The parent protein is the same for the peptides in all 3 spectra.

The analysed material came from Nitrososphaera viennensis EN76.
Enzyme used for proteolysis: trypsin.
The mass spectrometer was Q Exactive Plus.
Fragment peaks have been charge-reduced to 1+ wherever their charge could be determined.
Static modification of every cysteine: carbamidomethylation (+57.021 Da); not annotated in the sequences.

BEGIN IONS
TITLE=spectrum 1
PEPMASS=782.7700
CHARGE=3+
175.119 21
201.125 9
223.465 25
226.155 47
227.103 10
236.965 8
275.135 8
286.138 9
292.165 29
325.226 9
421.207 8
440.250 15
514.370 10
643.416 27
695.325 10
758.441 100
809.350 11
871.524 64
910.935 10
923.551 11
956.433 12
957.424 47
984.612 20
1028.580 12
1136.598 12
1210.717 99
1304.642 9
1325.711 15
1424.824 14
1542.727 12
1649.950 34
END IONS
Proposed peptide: YKEYLPKVDPELIDELLLR, near certain
Assigned peaks:
  175.119 y(1)
  226.155 PK internal
  227.103 PE internal
  275.135 b(2)-NH3
  292.165 b(2)
  325.226 PKV internal
  421.207 b(3)
  440.250 PKVD internal
  514.370 y(4)
  643.416 y(5)
  758.441 y(6)
  871.524 y(7)
  984.612 y(8)
  1136.598 b(9)
  1210.717 y(10)
  1649.950 y(14)

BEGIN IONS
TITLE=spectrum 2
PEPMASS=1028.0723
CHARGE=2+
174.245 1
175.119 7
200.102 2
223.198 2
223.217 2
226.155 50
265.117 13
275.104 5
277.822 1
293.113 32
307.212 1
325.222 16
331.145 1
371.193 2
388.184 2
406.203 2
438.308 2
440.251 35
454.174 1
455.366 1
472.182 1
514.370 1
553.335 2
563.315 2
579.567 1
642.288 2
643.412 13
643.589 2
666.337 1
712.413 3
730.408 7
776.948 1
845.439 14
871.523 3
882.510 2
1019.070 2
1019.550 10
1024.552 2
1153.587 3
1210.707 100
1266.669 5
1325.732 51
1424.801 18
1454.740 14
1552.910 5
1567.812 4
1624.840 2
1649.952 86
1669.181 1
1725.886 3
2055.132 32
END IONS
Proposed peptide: EYLPKVDPELIDELLLR, near certain
Assigned peaks:
  175.119 y(1)
  226.155 PK internal
  265.117 a(2)
  275.104 b(2)-H2O
  293.113 b(2)
  325.222 PKV internal
  388.184 b(3)-H2O
  406.203 b(3)
  438.308 LPKV internal
  440.251 PKVD internal
  514.370 y(4)
  643.412 y(5)
  730.408 b(6)
  776.948 y(13)++
  845.439 b(7)
  871.523 y(7)
  1019.070 prec-H2O++
  1019.550 prec-NH3++
  1210.707 y(10)
  1325.732 y(11)
  1424.801 y(12)
  1552.910 y(13)
  1649.952 y(14)
  2055.132 prec

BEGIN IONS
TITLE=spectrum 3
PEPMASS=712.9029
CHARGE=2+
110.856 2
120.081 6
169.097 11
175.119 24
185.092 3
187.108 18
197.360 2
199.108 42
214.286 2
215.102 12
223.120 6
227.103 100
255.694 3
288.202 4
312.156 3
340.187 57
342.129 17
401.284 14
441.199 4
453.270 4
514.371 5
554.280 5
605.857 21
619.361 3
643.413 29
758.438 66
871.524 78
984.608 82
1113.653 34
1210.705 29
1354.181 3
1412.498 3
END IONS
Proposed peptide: VDPELIDELLLR, near certain
Assigned peaks:
  175.119 y(1)
  187.108 a(2)
  199.108 PE-CO internal
  215.102 b(2)
  227.103 PE internal
  288.202 y(2)
  312.156 b(3)
  340.187 PEL internal
  342.129 DPE internal
  401.284 y(3)
  441.199 b(4)
  453.270 PELI internal
  514.371 y(4)
  554.280 b(5)
  605.857 y(10)++
  643.413 y(5)
  758.438 y(6)
  871.524 y(7)
  984.608 y(8)
  1113.653 y(9)
  1210.705 y(10)

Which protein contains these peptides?
Carboxypeptidase regulatory-like domain-containing protein (NVIE_014210, A0A060HQ32).

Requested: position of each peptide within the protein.
YKEYLPKVDPELIDELLLR (19-37), EYLPKVDPELIDELLLR (21-37), VDPELIDELLLR (26-37).

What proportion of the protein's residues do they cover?
19 out of 283 residues (7%).